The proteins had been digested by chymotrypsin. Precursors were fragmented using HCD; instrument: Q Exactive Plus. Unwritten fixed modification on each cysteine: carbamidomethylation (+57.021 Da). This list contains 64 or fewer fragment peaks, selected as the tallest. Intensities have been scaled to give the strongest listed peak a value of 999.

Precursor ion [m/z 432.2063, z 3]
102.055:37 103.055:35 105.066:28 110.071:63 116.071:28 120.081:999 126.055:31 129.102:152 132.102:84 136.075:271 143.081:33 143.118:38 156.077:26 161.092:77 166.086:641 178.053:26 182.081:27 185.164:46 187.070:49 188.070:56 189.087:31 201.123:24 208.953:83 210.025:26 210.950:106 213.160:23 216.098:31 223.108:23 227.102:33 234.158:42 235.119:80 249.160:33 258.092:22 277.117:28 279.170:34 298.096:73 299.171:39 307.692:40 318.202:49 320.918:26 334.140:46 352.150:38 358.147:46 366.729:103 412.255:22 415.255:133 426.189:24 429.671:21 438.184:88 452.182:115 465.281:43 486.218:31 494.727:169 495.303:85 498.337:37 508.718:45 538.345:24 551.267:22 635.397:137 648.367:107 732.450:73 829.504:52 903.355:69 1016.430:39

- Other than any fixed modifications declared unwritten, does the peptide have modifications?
  No, there is none to report.

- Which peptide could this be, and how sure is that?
  1. CHKPCYGILF [high, 99%]

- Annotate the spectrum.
  y1 (166.086), y2 (279.170), b2 (298.096), b3 (426.189), b7 (903.355), b7(2+) (452.182), b8 (1016.430), b8(2+) (508.718), internal PC (258.092), imm. H (110.071), imm. F (120.081), imm. Y (136.075)

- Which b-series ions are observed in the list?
  b2, b3, b7 and b8.